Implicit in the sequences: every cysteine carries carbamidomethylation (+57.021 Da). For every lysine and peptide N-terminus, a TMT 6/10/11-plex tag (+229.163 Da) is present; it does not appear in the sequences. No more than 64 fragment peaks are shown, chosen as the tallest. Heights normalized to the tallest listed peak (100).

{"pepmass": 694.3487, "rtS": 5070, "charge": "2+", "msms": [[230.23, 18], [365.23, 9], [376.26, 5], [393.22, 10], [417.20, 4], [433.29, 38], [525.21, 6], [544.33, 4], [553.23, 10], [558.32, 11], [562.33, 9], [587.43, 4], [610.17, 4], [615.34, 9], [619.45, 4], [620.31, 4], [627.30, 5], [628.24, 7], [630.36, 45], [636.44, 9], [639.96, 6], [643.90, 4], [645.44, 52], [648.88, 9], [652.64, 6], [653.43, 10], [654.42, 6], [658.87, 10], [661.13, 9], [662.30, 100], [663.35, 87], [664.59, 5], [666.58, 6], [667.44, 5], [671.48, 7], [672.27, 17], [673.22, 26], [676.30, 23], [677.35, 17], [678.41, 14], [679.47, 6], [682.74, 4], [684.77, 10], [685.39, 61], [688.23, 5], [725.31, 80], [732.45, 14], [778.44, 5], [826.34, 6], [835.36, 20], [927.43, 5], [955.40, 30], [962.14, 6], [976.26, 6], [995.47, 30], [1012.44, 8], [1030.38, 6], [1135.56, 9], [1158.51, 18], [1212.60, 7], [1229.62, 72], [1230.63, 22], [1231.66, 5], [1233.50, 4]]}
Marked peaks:
365.23	a1
376.26	y1
393.22	b1
433.29	y2
525.21	a2
544.33	y3-H2O
553.23	b2
562.33	y3
610.17	b3
663.35	y4
685.39	prec-H2O 2+
725.31	b4
778.44	y5
826.34	b5
835.36	y6
927.43	a6
955.40	b6
995.47	y7
1012.44	b7
Best match: YCGDTEGK - firm, 99%
Elemental formula: C53[13C]8H96N12[15N]2O20S; Error: -1.9 ppm; Share of listed intensity explained: 40%; From protein: 2-oxoglutarate dehydrogenase complex component E1 (Ogdh, Q5XI78); Species: Rattus norvegicus; Specificity: one end was not made by the enzyme; Order taken from the database: none

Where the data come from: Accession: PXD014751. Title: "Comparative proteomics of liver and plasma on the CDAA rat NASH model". The sample comes from Rattus norvegicus. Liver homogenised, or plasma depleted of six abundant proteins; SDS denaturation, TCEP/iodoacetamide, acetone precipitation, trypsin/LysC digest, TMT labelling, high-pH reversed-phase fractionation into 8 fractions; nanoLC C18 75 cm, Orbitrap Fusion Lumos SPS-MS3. Conditions of this sample: strain: Han Wistar (RjHan:WI); time: 12 weeks on diet; diet: CDAA and CSAA animals mixed in one TMT plex. Proteins were proteolysed with trypsin. MS/MS on Orbitrap Fusion Lumos, fragmentation by CID. MS2 resolution: low (0.5 m/z tolerance).